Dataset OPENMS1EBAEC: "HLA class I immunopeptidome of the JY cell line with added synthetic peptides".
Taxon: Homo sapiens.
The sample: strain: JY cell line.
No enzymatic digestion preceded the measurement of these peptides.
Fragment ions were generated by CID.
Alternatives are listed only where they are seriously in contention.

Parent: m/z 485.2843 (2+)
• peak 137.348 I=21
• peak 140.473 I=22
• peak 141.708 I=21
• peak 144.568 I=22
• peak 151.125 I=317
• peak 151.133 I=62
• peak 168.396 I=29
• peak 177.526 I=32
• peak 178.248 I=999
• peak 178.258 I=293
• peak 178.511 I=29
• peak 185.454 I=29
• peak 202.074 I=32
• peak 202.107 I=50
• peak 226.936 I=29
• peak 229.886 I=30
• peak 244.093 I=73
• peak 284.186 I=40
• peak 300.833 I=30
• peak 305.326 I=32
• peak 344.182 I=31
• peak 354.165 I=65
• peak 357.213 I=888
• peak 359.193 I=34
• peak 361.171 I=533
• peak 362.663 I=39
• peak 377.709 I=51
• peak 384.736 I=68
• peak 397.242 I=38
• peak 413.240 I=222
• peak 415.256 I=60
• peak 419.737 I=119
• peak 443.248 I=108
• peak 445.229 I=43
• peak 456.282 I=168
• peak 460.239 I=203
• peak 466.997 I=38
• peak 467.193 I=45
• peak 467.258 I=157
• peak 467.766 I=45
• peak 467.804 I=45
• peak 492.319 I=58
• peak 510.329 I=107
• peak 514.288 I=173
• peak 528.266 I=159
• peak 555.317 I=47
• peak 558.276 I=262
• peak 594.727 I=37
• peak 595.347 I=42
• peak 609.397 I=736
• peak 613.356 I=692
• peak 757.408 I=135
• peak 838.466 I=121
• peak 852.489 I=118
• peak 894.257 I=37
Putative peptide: VLPSIVNEV
Certainty: 98%
Also possible: none
Modifications: none
Calculated monoisotopic mass: 968.5542 Da
Precursor error: -0.2 ppm
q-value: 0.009
Taxon: Homo sapiens
Measured neutral mass: 968.554 Da
What each peak is:
361.171: y3
460.239: y4
757.408: y7
397.242: b4
510.329: b5
609.397: b6
852.489: b8
555.317: y5-H2O
492.319: b5-H2O
Likely co-fragmented peptide: LLASEVPQL, charge 2, m/z 485.28; its peaks: y3 357.213, y4 456.282, b5 514.288, b6 613.356, b8 838.466